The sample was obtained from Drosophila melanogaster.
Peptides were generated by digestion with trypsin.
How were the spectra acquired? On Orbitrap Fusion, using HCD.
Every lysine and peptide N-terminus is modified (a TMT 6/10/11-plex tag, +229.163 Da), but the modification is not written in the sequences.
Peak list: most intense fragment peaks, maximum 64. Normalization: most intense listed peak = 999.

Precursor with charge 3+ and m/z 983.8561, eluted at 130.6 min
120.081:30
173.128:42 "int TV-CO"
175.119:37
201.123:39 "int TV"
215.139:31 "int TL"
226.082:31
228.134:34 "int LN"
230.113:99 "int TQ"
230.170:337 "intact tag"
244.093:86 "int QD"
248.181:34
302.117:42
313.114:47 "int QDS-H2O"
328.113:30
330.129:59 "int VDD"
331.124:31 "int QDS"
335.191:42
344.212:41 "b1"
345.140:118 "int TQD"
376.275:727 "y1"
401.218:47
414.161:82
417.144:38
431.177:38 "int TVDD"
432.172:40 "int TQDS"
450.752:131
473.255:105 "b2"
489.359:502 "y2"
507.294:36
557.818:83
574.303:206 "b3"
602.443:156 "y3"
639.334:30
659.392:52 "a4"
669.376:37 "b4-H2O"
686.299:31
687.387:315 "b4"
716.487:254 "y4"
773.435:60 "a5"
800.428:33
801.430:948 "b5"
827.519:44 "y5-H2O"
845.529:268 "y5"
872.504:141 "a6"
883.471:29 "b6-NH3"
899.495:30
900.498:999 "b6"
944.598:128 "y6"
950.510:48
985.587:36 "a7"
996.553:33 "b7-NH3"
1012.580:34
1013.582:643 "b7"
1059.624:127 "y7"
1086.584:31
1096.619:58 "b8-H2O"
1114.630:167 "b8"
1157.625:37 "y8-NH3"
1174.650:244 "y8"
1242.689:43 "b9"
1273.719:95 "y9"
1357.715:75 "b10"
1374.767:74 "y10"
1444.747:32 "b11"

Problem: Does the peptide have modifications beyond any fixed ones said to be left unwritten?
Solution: No.

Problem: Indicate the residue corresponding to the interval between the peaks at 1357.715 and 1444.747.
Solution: It works out to 87.032, which fits serine (S) (residue mass 87.032).

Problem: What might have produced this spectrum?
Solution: NETLNVITQDSMTVDDVENLLK, high